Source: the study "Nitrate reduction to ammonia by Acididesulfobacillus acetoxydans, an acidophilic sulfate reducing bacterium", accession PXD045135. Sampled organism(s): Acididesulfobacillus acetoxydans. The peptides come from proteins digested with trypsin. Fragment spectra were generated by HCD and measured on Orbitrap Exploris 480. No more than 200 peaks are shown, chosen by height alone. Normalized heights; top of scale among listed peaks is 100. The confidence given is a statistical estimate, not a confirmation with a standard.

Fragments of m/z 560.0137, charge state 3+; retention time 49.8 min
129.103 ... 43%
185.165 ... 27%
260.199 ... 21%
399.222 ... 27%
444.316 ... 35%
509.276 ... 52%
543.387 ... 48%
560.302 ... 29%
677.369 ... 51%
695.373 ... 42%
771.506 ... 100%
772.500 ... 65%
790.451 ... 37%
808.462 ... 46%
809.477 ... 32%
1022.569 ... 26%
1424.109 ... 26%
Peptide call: VPTPNVSLVDLVAILK, probability 95%
Modifications: none
Molecular formula: C78H136N18O22
Precursor mass error: +6.9 ppm
From protein: Glyceraldehyde-3-phosphate dehydrogenase (DEACI_2591, A0A8S0X5T8)
Position in protein: 235-250
Species: Acididesulfobacillus acetoxydans
Neutral mass: 1677.019 Da
Order not fixed by the main ion series: V1-N5, V6-S7, A13-I14, L15-K16
Labelled peaks:
129.103,y1-H2O
260.199,y2
444.316,y4
509.276,b5
543.387,y5
677.369,b7-H2O
695.373,b7
771.506,y7
790.451,b8-H2O
808.462,b8
1022.569,b10